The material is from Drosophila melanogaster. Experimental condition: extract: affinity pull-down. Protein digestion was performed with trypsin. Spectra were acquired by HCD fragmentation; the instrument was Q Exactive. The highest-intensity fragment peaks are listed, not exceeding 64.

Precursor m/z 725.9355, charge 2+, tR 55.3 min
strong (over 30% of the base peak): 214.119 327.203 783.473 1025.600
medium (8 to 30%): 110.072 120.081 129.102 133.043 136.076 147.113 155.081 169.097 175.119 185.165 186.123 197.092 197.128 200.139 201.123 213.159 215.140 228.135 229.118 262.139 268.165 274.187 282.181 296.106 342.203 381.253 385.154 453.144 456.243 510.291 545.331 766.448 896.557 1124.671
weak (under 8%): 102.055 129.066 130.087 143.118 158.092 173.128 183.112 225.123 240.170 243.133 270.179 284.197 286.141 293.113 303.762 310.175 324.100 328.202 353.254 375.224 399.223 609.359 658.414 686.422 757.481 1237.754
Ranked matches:
- VNIVEIPGILEVR 99%
Monoisotopic mass: 1449.8555 Da; Precursor mass error: +0.6 ppm; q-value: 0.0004; Order not fixed by the main ion series: V1-N2, G8-E11
Fragment annotation:
  102.055 imm E
  155.081 PG internal
  158.092 y1-NH3+
  175.119 y1+
  185.165 IV-CO internal
  186.123 a2+
  197.092 b2-NH3+
  200.139 NI-CO internal
  201.123 VE-CO internal
  213.159 IV internal
  214.119 b2+
  215.140 EI-CO internal
  225.123 EI-H2O internal
  228.135 NI internal
  229.118 VE internal
  243.133 EI internal
  268.165 IPG internal
  274.187 y2+
  284.197 GIL internal
  310.175 b3-NH3+
  327.203 b3+
  342.203 IVE internal
  381.253 IPGI internal
  456.243 NIVE internal
  510.291 PGILE internal
  609.359 PGILEV internal
  686.422 y6+
  766.448 y7-NH3+
  783.473 y7+
  896.557 y8+
  1025.600 y9+
  1124.671 y10+
  1237.754 y11+